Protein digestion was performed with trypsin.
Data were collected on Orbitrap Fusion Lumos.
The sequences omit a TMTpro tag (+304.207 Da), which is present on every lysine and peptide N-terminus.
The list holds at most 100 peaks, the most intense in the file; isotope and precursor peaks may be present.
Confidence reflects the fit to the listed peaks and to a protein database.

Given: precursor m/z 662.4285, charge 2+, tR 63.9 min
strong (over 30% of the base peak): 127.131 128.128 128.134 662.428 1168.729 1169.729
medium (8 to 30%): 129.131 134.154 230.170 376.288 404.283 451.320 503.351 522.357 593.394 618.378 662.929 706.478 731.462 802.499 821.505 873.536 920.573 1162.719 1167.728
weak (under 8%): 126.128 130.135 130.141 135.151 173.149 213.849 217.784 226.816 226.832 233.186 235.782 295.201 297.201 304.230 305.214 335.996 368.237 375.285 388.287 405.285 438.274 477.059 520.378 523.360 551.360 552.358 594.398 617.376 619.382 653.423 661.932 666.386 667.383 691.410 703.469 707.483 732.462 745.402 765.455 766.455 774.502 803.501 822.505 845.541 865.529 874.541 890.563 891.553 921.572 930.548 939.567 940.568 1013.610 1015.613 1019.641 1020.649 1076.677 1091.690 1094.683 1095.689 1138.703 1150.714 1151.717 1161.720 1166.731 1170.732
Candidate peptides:
1. VVDLAAK (0.99)
Modifications: only the fixed ones
Chemical formula: C48[13C]14H108N10[15N]4O16
Calculated mass: 1322.8419 Da
Precursor mass error: +0.4 ppm
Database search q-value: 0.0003
Order not shown by the fragments: none
Peak labels: 451.320 [y1], 522.357 [y2], 593.394 [y3], 706.478 [y4], 821.505 [y5], 920.573 [y6], 404.283 [b1], 503.351 [b2], 618.378 [b3], 731.462 [b4], 802.499 [b5], 873.536 [b6], 376.288 [a1], 703.469 [a4], 774.502 [a5], 845.541 [a6], 653.423 [p-H2O^2], 662.428 [p^2], 305.214 [intact tag], 126.128 [reporter ion], 127.131 [reporter ion], 128.128 [reporter ion], 128.134 [reporter ion], 129.131 [reporter ion], 130.135 [reporter ion], 130.141 [reporter ion], 134.154 [reporter ion], 135.151 [reporter ion], 405.285 [b1 M+1], 523.360 [y2 M+1], 594.398 [y3 M+1], 619.382 [b3 M+1], 662.929 [p^2 M+1], 707.483 [y4 M+1], 732.462 [b4 M+1], 803.501 [b5 M+1], 822.505 [y5 M+1], 874.541 [b6 M+1], 921.572 [y6 M+1]